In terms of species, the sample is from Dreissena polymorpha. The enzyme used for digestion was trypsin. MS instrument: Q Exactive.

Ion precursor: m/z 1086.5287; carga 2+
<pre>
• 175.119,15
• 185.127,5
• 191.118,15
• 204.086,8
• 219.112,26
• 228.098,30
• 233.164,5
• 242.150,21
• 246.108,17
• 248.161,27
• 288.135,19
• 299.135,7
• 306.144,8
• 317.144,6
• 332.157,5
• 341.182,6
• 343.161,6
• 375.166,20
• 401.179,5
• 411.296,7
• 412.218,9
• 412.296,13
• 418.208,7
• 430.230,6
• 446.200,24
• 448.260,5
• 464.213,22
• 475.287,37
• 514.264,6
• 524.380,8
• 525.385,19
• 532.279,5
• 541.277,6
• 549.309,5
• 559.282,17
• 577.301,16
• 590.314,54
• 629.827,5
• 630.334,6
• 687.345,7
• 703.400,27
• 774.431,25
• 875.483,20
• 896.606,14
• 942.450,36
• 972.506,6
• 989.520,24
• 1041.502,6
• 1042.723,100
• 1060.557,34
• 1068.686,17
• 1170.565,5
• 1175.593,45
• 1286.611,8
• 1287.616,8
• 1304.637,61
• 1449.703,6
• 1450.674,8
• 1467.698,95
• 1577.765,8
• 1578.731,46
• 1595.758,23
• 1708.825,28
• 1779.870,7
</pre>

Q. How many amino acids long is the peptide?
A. Length: 20 residues.

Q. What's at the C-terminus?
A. Lysine, i.e. K.

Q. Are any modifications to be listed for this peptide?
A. No, none.

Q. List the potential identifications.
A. {"FASSALQYEDANTAIDNLTK": "99%"}

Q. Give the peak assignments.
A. 248.161 -> y2, 475.287 -> y4, 590.314 -> y5, 703.400 -> y6, 774.431 -> y7, 875.483 -> y8, 989.520 -> y9, 1060.557 -> y10, 1175.593 -> y11, 1304.637 -> y12, 1467.698 -> y13, 1595.758 -> y14, 1708.825 -> y15, 1779.870 -> y16, 219.112 -> b2, 306.144 -> b3, 464.213 -> b5, 577.301 -> b6, 972.506 -> y9-17, 1286.611 -> y12-18, 1287.616 -> y12-17, 1449.703 -> y13-18, 1450.674 -> y13-17, 1577.765 -> y14-18, 1578.731 -> y14-17, 288.135 -> b3-18, 375.166 -> b4-18, 446.200 -> b5-18, 559.282 -> b6-18, 687.345 -> b7-18, 191.118 -> a2, 185.127 -> internal AL, 228.098 -> internal ASS-18, 242.150 -> internal LQ, 246.108 -> internal ASS, 317.144 -> internal ASSA, 343.161 -> internal IDN

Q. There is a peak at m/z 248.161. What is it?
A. The peak at m/z 248.161 is assigned to y2, which represents the last 2 residues (TK), charge 1+.

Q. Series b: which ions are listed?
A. b2, b3, b5 and b6.